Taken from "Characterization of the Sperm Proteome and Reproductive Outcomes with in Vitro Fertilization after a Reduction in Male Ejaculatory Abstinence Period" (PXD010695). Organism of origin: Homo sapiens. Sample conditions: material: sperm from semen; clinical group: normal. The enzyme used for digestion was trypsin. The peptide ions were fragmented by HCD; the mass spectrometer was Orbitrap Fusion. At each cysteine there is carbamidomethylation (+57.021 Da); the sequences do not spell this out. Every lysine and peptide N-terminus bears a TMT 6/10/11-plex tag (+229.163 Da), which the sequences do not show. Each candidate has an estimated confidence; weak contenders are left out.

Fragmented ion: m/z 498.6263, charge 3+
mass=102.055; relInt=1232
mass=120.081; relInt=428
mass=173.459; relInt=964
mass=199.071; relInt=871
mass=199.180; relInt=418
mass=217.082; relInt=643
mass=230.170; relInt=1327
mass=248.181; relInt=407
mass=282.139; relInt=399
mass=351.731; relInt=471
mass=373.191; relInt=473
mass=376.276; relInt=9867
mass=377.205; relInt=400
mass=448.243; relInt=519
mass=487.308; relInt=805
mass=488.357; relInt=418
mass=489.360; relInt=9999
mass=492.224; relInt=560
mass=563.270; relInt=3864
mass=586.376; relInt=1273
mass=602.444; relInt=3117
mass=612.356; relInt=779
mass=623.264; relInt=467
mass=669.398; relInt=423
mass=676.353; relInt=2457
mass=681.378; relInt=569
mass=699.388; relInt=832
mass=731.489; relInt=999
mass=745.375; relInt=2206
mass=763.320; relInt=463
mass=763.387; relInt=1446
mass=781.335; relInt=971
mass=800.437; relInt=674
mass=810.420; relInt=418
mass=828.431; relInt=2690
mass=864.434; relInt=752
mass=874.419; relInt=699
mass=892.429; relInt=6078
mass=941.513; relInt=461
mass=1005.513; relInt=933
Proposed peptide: M(ox)ADLSELLK [99%]
Chemical formula: C60[13C]8H118N12[15N]2O20S
Monoisotopic mass: 1492.8577 Da
Matched intensity: 83%
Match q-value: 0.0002
Source protein: Heme oxygenase 2 (HMOX2, P30519)
Organism: Homo sapiens
Observed mass: 1492.857 Da
Residues whose order the peaks leave open: none
Annotation: {"102.055": "immonium E", "199.071": "internal-SE-H2O", "217.082": "internal-SE", "230.170": "whole tag", "376.276": "y1", "377.205": "b1", "448.243": "b2", "489.360": "y2", "563.270": "b3", "602.444": "y3", "612.356": "b4-CH4SO", "676.353": "b4", "699.388": "b5-CH4SO", "731.489": "y4", "745.375": "b5-H2O", "763.387": "b5", "828.431": "b6-CH4SO", "864.434": "a6", "874.419": "b6-H2O", "892.429": "b6", "941.513": "b7-CH4SO", "1005.513": "b7"}